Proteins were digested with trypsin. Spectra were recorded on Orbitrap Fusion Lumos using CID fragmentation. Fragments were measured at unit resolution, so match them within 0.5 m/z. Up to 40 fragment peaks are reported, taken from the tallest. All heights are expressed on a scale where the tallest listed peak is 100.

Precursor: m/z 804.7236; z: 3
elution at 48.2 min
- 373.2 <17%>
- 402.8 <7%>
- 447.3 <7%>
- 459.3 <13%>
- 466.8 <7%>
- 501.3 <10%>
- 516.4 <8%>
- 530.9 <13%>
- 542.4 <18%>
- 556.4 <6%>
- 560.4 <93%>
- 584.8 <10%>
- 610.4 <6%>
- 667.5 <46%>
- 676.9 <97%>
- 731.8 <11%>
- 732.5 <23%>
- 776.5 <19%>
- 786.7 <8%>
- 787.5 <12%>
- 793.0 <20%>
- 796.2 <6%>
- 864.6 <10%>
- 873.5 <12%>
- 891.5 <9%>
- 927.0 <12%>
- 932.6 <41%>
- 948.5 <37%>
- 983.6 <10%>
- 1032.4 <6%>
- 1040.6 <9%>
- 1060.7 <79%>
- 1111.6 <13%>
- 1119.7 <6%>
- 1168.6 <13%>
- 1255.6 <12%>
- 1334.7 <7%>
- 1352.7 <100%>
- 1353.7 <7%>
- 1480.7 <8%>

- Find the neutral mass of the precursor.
  2411.149 Da, which is the difference m/z − 1.00728 multiplied by 3.

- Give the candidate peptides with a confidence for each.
    [TMT6plex]-ASATPFQQPSGYGSHGYNTGR (almost certain)

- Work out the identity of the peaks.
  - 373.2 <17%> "unassigned"
- 402.8 <7%> "unassigned"
- 447.3 <7%> "y(4)"
- 459.3 <13%> "b(3)"
- 466.8 <7%> "b(7)^2"
- 501.3 <10%> "unassigned"
- 516.4 <8%> "unassigned"
- 530.9 <13%> "b(8)^2"
- 542.4 <18%> "b(4)-18"
- 556.4 <6%> "y(10)^2"
- 560.4 <93%> "b(4)"
- 584.8 <10%> "y(11)^2"
- 610.4 <6%> "y(5)"
- 667.5 <46%> "y(6)"
- 676.9 <97%> "y(13)^2"
- 731.8 <11%> "y(14)-18^2"
- 732.5 <23%> "unassigned"
- 776.5 <19%> "a(6)"
- 786.7 <8%> "unassigned"
- 787.5 <12%> "y(7)-17 or b(6)-17"
- 793.0 <20%> "unassigned"
- 796.2 <6%> "unassigned"
- 864.6 <10%> "b(15)-18^2"
- 873.5 <12%> "b(15)^2 or y(8)-18"
- 891.5 <9%> "y(8)"
- 927.0 <12%> "y(17)^2"
- 932.6 <41%> "b(7)"
- 948.5 <37%> "y(9)"
- 983.6 <10%> "b(17)^2"
- 1032.4 <6%> "unassigned"
- 1040.6 <9%> "b(18)^2"
- 1060.7 <79%> "b(8)"
- 1111.6 <13%> "y(10)"
- 1119.7 <6%> "b(20)^2"
- 1168.6 <13%> "y(11)"
- 1255.6 <12%> "y(12)"
- 1334.7 <7%> "y(13)-18"
- 1352.7 <100%> "y(13)"
- 1353.7 <7%> "y(13) iso1"
- 1480.7 <8%> "y(14)"

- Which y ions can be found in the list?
  y4, y5, y6, y8, y9, y10, y11, y12, y13, y14 and y17.

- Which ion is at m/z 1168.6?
  That peak, m/z 1168.6, is y(11): the last 11 residues (GYGSHGYNTGR), charge 1+.

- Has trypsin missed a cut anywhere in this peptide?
  Missed cleavages: none.

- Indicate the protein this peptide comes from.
  Isoform 2 of Ubiquitin-associated protein 2-like (UBAP2L, Q14157-1), residues 949 to 969.